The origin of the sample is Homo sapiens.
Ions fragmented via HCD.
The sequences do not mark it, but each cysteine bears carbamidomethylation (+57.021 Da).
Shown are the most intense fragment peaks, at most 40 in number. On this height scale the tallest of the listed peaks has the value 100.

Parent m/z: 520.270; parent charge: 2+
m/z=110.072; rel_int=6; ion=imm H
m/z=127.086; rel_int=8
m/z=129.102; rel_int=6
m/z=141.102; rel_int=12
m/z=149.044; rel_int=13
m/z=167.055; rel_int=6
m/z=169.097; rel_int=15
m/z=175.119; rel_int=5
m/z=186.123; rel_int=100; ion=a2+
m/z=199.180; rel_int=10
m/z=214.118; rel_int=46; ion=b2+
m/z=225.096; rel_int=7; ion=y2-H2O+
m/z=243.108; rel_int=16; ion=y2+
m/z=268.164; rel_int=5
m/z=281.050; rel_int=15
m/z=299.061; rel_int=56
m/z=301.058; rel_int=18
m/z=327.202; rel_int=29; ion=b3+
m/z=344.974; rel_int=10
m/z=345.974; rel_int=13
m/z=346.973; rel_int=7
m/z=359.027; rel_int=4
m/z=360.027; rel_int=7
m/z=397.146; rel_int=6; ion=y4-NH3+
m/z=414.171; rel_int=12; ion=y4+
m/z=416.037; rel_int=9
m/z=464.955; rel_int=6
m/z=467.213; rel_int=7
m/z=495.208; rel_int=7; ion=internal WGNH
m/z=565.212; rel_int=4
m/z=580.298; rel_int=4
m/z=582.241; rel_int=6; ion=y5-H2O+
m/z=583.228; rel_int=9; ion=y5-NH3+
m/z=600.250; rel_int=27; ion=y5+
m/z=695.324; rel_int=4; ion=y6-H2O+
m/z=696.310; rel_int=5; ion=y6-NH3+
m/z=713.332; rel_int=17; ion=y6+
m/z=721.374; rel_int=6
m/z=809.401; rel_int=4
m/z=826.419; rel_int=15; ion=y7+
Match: NVIIWGNHS (0.99)
PTMs: none
Calculated mass: 1038.5247 Da
Intensity explained: 56%
Cleavages seen: 5 of 8
Protein match: Malate dehydrogenase, cytoplasmic (MDH1, P40925)
Species: Homo sapiens
Residues whose order the peaks leave open: N1-V2, G6-N7, H8-S9